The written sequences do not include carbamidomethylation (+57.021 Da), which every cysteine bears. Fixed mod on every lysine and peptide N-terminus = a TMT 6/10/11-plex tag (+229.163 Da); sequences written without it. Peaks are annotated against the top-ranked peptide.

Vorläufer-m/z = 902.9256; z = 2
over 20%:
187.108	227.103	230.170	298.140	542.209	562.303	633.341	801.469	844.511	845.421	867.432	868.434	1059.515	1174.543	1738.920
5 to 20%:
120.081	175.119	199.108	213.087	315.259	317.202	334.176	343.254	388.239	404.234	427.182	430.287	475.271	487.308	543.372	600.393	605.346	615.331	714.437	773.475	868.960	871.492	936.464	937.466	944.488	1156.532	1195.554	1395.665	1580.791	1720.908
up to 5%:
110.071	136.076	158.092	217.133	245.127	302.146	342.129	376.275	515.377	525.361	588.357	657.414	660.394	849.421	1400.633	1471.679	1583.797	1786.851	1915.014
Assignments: y2 +PA at 187.11, y3 +F at 334.18, b1 +S at 317.20, b2 +S at 404.23, b3 +A at 475.27, b4 +S at 562.30, b5 +A at 633.34, b7 +PD at 845.42, b8 +V at 944.49, b9 +D at 1059.52, b10 +D at 1174.54, b12 +PE at 1400.63, b13 +A at 1471.68, b5-H2O at 615.33, b10-H2O at 1156.53, a5 at 605.35, internal PEA at 298.14, internal DPE at 342.13, internal PDVD at 427.18, internal PDVDD at 542.21, imm. F at 120.08, tag ion at 230.17
Peptide matches:
  SSASAPDVDDPEAFPA: firm, 99%
Precursor mass error: +0.0 ppm
Intensity explained: 47%
Backbone bonds with an ion: 12 of 15
Organism: Homo sapiens
Neutral mass: 1803.837 Da
Specificity: one end was not made by the enzyme

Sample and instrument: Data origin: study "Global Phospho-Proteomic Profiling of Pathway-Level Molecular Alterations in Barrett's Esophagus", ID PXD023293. Material from Homo sapiens was analysed. Experimental condition: material: esophageal biopsy; multiplexed: Barrett's esophagus, paired adjacent normal and non-Barrett's control biopsies. Enzymatic digestion was performed using trypsin. Instrument = Q Exactive HF-X. The peak lists were processed by MaxQuant, which moves fragments of known charge to their 1+ m/z.